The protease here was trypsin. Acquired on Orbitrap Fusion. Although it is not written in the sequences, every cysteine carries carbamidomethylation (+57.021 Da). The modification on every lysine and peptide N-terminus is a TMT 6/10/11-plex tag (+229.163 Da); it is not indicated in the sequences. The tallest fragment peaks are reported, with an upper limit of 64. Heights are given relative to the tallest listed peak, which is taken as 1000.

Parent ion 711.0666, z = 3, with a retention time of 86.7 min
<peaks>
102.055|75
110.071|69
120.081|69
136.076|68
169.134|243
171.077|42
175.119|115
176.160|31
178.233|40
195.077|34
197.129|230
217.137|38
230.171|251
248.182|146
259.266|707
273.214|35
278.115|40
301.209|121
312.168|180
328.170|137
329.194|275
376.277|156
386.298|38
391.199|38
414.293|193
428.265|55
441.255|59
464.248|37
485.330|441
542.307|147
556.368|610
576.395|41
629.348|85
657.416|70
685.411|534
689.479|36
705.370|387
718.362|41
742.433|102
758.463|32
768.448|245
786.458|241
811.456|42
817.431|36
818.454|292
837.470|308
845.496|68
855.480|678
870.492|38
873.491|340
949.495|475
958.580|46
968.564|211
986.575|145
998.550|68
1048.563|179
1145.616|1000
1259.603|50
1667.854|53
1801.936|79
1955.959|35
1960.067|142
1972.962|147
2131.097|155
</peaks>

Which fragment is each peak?
mz,ion
175.12,y1
329.19,y3
428.27,y4
542.31,y5
705.37,y6
818.45,y7
949.50,y8
1048.56,y9
1145.62,y10
301.21,b1
414.29,b2
485.33,b3
556.37,b4
685.41,b5
786.46,b6
873.49,b7
986.58,b8
312.17,y3-NH3
768.45,b6-H2O
855.48,b7-H2O
968.56,b8-H2O
273.21,a1
386.30,a2
657.42,a5
758.46,a6
845.50,a7
958.58,a8
169.13,int. PV-CO
197.13,int. PV
278.12,int. YN
328.17,int. PVM
391.20,int. LYN
441.26,int. LPVM
718.36,int. PVMLYN
102.06,immonium E
136.08,immonium Y
230.17,tag ion

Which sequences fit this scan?
AIAAETSLPVMLYNVPGR
ID confidence: 99%